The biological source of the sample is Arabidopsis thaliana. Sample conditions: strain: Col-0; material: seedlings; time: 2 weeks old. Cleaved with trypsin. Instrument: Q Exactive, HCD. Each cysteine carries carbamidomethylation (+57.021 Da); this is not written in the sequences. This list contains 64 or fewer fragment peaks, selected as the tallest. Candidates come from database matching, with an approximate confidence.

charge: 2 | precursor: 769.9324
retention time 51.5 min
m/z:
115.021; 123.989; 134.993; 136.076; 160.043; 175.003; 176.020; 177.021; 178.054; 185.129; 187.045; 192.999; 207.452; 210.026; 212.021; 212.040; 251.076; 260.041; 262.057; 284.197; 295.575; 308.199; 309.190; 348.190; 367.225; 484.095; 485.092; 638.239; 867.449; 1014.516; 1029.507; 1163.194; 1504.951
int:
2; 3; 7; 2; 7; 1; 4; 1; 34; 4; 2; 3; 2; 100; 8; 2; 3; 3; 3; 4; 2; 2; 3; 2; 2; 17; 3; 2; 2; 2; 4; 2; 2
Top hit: LAVLQFYKIDGSGK
Assignment confidence: good, 90%
PTMs: none
Calculated monoisotopic mass: 1537.8504 Da
Error: -0.1 ppm
Share of listed intensity explained: 7%
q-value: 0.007
Source protein: Ubiquitin-ribosomal protein eS31x fusion protein (RPS27AC, P59233)
Labelled peaks: 348.19 y4, 867.45 y8, 1014.52 y9 +F, 185.13 b2 +LA, 284.20 b3 +V, 136.08 imm. Y